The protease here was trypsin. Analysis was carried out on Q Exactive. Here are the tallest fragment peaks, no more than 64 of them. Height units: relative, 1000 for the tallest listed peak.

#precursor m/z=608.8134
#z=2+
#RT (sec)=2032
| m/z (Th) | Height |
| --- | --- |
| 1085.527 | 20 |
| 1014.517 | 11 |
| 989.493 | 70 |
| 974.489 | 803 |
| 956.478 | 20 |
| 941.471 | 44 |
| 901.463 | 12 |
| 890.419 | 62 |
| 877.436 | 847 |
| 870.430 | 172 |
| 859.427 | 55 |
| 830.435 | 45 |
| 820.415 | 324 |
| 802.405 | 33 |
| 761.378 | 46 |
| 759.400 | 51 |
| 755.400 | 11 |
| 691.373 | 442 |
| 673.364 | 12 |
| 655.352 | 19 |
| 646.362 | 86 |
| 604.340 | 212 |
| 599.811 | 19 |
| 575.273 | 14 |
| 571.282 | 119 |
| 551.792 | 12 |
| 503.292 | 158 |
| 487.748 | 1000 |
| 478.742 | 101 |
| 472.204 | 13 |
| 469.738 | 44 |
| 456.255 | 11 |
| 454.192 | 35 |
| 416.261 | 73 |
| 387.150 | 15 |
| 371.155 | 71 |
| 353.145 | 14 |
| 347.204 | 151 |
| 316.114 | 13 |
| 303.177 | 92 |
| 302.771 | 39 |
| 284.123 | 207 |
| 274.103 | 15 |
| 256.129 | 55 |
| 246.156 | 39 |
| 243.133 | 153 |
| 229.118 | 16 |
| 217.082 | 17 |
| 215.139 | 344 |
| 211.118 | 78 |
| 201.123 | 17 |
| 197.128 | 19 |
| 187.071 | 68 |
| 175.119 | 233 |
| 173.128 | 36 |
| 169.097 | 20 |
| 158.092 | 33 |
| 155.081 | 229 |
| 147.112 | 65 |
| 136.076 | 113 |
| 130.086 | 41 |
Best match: ARVEDALN[Deamidated]ATR
P(correct): 90%
Lower-ranked matches: none
Modifications: deamidation on N8; Elemental formula: C49H85N17O19; Theoretical neutral mass: 1215.6208 Da; Error: -7.0 ppm; Bonds covered: 8 of 10; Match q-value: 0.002; Observed mass: 1215.612 Da
Marked peaks: y1-NH3 = 158.092 | y1 = 175.119 | b2-NH3 = 211.118 | y3 = 347.204 | b4 = 456.255 | b5 = 571.282 | p-H2O(2+) = 599.811 | b7 = 755.400 | y7 = 761.378 | b8 = 870.430 | y8 = 890.419 | b9 = 941.471 | y9 = 989.493